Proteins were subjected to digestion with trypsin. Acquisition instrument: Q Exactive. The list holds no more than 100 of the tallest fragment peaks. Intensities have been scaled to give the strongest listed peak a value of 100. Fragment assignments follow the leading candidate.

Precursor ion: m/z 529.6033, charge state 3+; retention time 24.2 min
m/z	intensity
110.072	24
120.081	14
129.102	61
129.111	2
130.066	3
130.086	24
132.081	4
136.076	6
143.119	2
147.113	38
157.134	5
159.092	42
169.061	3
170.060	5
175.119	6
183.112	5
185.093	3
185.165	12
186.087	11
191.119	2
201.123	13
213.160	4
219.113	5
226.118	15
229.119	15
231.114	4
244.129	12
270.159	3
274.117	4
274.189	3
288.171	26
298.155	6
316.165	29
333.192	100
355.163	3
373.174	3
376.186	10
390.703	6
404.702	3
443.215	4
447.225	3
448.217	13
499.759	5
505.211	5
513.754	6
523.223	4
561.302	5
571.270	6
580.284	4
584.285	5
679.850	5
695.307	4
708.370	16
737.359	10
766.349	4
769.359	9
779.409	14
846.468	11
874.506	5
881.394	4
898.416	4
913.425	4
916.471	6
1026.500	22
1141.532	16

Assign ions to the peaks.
[(147.113, "y(1) +K"), (333.192, "y(2) +W"), (448.217, "y(3) +D"), (561.302, "y(4) +I"), (708.370, "y(5) +F"), (779.409, "y(6) +A"), (916.471, "y(7) +H"), (679.850, "y(11)(2+)"), (737.359, "y(12)(2+) +D"), (229.119, "b(2) +ID"), (404.702, "b(7)(2+)"), (1026.500, "b(9) +AF"), (513.754, "b(9)(2+)"), (129.102, "y(1)-18"), (130.086, "y(1)-17"), (316.165, "y(2)-17"), (201.123, "a(2)"), (186.087, "int. GQ"), (191.119, "int. AF-28"), (219.113, "int. AF"), (244.129, "int. DK"), (355.163, "int. DKE-18"), (373.174, "int. DKE"), (376.186, "int. FID"), (447.225, "int. AFID"), (110.072, "imm H"), (120.081, "imm F"), (159.092, "imm W")]

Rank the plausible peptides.
  IDKEGQHAFIDWK (very strong, 99%)

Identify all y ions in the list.
y1, y2, y3, y4, y5, y6, y7, y11 and y12.

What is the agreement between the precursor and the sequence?
With a calculated m/z of 529.6036, the error comes to -0.5 ppm.

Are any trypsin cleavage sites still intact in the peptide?
Cleavage was missed after K3, for a total of 1.

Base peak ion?
The ion observed at m/z 333.192 is y(2). It represents the last 2 residues (WK), charge 1+.